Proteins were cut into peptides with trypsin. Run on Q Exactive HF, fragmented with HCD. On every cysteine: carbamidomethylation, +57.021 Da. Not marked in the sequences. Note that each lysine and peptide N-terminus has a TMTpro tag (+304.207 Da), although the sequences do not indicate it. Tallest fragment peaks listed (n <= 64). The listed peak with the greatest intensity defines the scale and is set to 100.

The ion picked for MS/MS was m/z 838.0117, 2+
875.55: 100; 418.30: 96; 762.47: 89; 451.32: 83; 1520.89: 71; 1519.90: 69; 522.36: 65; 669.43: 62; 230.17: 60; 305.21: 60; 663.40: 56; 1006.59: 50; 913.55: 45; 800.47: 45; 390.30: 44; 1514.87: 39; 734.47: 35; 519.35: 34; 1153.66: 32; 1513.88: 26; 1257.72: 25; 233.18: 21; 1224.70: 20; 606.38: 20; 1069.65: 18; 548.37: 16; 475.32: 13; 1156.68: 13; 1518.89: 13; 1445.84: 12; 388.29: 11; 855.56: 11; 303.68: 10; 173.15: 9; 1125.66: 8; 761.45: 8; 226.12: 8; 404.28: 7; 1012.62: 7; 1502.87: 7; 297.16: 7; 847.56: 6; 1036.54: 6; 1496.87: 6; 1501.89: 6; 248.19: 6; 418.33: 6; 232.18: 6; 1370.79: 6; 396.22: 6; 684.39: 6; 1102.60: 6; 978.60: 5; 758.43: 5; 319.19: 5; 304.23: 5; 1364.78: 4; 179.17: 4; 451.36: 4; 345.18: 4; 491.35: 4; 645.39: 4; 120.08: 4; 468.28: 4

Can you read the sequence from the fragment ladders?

The neutral mass of the precursor (m/z 838.0117, 2+) is 1674.009 Da.

The y series goes from the C-terminus, and its starting value is water plus a proton (19.018):
y1 451.32: +432.30 = K(+304.21)
y2 522.36: +71.04 = A
y3 669.43: +147.07 = F
y4 800.47: +131.04 = M
y5 913.55: +113.08 = L/I
y6 1012.62: +99.07 = V
y7 1069.65: +57.03 = G
y8 1156.68: +87.03 = S
y9 1257.72: +101.04 = T
Mass difference, last y ion to MH+: 417.30 = L/I with the terminal +304.21

b series (read from the N-terminus; start 1.007, a proton):
b1 418.30: +417.29 = L/I with the terminal +304.21
b2 519.35: +101.05 = T
b3 606.38: +87.03 = S
b4 663.40: +57.02 = G
b5 762.47: +99.07 = V
b6 875.55: +113.08 = L/I
b7 1006.59: +131.04 = M
b8 1153.66: +147.07 = F
b9 1224.70: +71.04 = A
From the final b ion to the whole peptide (MH+ minus water): 432.31 = K(+304.21)

The match is the peptide LTSGVLMFAK. Its calculated mass is 1674.004 Da. The steps do not tell L from I, so the letters chosen there are not shown by the ladders.

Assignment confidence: very high
Matched peaks:
  120.08 immonium F
  305.21 intact tag
  345.18 internal TSGV
  390.30 a1
  418.30 b1
  451.32 y1
  491.35 a2
  519.35 b2
  522.36 y2
  606.38 b3
  645.39 b4-H2O
  663.40 b4
  669.43 y3
  734.47 a5
  762.47 b5
  800.47 y4
  847.56 a6
  875.55 b6
  913.55 y5
  978.60 a7
  1006.59 b7
  1012.62 y6
  1069.65 y7
  1125.66 a8
  1153.66 b8
  1156.68 y8
  1224.70 b9
  1257.72 y9